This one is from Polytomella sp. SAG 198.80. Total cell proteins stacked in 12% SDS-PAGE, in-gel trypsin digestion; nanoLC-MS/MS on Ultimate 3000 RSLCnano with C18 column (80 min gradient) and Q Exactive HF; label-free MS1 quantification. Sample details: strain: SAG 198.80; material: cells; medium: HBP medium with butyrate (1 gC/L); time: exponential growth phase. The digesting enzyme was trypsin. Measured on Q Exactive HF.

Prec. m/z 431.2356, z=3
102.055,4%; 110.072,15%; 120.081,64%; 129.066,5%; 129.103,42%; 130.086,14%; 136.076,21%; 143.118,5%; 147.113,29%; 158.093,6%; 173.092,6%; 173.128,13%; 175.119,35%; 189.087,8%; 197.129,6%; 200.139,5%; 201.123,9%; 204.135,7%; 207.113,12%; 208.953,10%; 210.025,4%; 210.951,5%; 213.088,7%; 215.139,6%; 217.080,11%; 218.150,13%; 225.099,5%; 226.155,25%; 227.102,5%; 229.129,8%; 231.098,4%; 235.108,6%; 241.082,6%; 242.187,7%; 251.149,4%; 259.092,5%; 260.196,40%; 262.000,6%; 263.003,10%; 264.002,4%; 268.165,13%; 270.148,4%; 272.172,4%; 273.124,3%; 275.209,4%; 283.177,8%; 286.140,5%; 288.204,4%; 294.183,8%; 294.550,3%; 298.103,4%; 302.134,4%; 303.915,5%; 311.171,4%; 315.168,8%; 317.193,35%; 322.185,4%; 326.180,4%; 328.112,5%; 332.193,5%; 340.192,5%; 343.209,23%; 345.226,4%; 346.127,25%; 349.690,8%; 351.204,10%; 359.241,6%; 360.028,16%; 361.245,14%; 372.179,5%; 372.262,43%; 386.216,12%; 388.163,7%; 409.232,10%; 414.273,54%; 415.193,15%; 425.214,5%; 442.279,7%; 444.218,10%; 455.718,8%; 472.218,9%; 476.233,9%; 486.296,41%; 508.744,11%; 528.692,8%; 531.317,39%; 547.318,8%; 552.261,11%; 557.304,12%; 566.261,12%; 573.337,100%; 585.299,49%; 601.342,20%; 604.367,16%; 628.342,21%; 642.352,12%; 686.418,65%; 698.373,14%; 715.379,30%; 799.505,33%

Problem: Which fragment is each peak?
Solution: [(147.113, "y1"), (275.209, "y2"), (372.262, "y3"), (573.337, "y5"), (686.418, "y6"), (799.505, "y7"), (235.108, "b2"), (129.103, "y1-H2O"), (130.086, "y1-NH3"), (207.113, "a2"), (315.168, "int ISN"), (346.127, "int SEE"), (372.179, "int EEL"), (102.055, "imm E"), (120.081, "imm F")]

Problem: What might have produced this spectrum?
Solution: FSEELISNPKK 99%